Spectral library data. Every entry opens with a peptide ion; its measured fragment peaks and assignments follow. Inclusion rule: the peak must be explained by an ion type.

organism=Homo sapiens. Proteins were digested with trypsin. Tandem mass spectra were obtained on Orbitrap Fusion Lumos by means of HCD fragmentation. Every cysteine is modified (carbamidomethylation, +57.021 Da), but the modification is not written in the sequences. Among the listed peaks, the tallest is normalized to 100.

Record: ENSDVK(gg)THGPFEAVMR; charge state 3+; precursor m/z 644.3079
(226.081,34) b2-H2O
(239.116,18) internal TH
(244.093,13) b2
(425.221,20) y7++
(428.140,28) b4-H2O
(476.265,20) y4
(522.260,42) y9++
(572.777,21) y10++
(605.307,21) y5
(638.310,23) prec-H2O+++
(693.852,100) y11++
(743.389,41) y12++
(800.896,35) y13++
(844.419,66) y14++
(849.427,40) y7
(906.449,73) y8
(1043.513,30) y9
(1144.551,28) y10
Reliability: almost certain

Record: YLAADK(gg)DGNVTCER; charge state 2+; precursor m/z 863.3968
(249.161,38) a2
(277.156,41) b2
(464.192,38) y3
(565.240,64) y4
(664.308,48) y5
(835.376,75) y7
(950.401,100) y8
(1307.565,72) y10
(1449.639,71) y12
Reliability: almost certain

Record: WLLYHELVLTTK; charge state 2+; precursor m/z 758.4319
(129.102,38) y1-H2O
(136.076,27) imm(Y)
(147.113,49) y1
(159.091,35) imm(W)
(248.160,54) y2
(272.177,100) a2
(300.170,68) b2
(470.773,37) y8++
(749.922,62) prec-NH3++
(940.546,90) y8
(1054.577,45) b8
(1103.605,88) y9
Reliability: almost certain